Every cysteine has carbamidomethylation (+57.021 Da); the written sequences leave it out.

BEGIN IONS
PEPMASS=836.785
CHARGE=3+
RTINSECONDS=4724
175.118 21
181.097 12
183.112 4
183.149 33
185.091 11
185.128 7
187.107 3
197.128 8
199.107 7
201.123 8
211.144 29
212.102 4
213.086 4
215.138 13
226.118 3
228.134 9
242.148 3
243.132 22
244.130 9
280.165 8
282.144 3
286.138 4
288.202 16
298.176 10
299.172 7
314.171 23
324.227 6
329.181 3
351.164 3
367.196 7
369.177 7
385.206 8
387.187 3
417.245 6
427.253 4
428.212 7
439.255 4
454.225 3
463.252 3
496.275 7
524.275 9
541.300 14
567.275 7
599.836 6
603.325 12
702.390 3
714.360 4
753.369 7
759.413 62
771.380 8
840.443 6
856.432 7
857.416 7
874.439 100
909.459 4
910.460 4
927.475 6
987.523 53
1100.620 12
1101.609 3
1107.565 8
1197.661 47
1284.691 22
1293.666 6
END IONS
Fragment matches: y1 (175.118), y2 (288.202), y3 (417.245), y4 (603.325), y5 (702.390), y6 (759.413), y7 (874.439), y8 (987.523), y10 (1197.661), y11 (1284.691), b2 (243.132), b3 (314.171), b4 (427.253), b5 (541.300), b8 (840.443), b9 (927.475), y7-H2O (856.432), y7-NH3 (857.416), b5-NH3 (524.275), b9-H2O (909.459), b11-H2O (1107.565), b13-H2O (1293.666), a2 (215.138), int. PT-H2O (181.097), int. TV-H2O (183.112), int. PL-CO (183.149), int. SP (185.091), int. AL (185.128), int. VS (187.107), int. PT (199.107), int. TV (201.123), int. PL (211.144), int. NP (212.102), int. LN (228.134), int. PTV-H2O (280.165), int. TSP (286.138), int. PTV (298.176), int. ALN (299.172), int. PLL (324.227), int. SPTV (385.206), int. PTTS (387.187), int. EALN (428.212), int. PLLN(+0.98) (439.255), int. PLLN(+0.98)G (496.275), b9-H2O isotope (910.460)
Peptide: LEALNPTTSPTVSPLLN(+0.98)GVWELR
Estimated confidence: 0.99
Modified residues: deamidation on N17
Formula: C113H182N28O36
Calculated monoisotopic mass: 2507.3272 Da
Matched intensity: 87%
From protein: Plastid lipid-associated protein/fibrillin conserved domain-containing protein (PTTT1_LOCUS11711, A0A8J9S553)
Protein positions: 121-143
Neutral mass: 2507.333 Da

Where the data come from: The sample was obtained from Phaeodactylum tricornutum. The sample: material: cells. Digested with trypsin. Instrument for these spectra: Q Exactive Plus.